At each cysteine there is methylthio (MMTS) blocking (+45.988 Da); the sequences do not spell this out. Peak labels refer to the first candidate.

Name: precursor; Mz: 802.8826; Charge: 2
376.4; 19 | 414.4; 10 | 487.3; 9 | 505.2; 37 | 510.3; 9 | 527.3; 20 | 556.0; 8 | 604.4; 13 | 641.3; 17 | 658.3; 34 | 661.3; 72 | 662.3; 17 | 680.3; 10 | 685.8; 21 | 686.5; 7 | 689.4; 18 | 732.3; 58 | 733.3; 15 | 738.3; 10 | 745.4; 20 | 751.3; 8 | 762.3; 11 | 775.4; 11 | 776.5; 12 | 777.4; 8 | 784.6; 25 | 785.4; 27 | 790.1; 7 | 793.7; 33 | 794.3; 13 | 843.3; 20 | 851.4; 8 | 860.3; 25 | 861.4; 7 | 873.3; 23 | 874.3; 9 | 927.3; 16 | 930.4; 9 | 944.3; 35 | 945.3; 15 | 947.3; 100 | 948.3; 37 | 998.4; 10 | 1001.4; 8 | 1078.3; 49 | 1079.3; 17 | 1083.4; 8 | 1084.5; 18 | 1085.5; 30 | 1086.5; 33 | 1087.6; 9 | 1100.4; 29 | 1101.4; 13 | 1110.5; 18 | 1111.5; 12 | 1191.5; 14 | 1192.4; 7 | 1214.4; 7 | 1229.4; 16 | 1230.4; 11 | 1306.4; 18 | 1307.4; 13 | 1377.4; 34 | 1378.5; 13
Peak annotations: {"b4": 414.4, "y5": 505.2, "b5-NH3": 510.3, "b5": 527.3, "y6": 604.4, "b6-NH3": 641.3, "b6": 658.3, "y7": 661.3, "y7 iso1": 662.3, "y14^2+": 689.4, "y8": 732.3, "y8 iso1": 733.3, "b7": 745.4, "parent-H2O^2+": 793.7, "y9-NH3": 843.3, "y9": 860.3, "y9 iso1": 861.4, "b8": 873.3, "b8 iso1": 874.3, "b9-NH3": 927.3, "y10-NH3": 930.4, "b9": 944.3, "b9 iso1": 945.3, "y10": 947.3, "y10 iso1": 948.3, "b10": 1001.4, "y11": 1078.3, "y11 iso1": 1079.3, "b11-NH3": 1083.4, "b11": 1100.4, "b11 iso1": 1101.4, "y12": 1191.5, "y12 iso1": 1192.4, "b12": 1229.4, "b12 iso1": 1230.4, "y13": 1306.4, "y13 iso1": 1307.4, "y14": 1377.4, "y14 iso1": 1378.5}
Rank 1: NIADLMSQAGVEGGDK
Probability: 99%
Bond coverage: 11 of 15
Protein match: Heat shock factor-binding protein 1 (BEMITA_LOCUS1638, A0A9P0A104)
Location: 69-84
Taxon: Bemisia tabaci
Stretches of unproven order: N1-I2, G13-K16

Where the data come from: Taxon: Bemisia tabaci. Proteins were digested with trypsin. What were the spectra measured on? LTQ Orbitrap Velos. Low-resolution MS/MS; allow 0.5 m/z on fragment masses.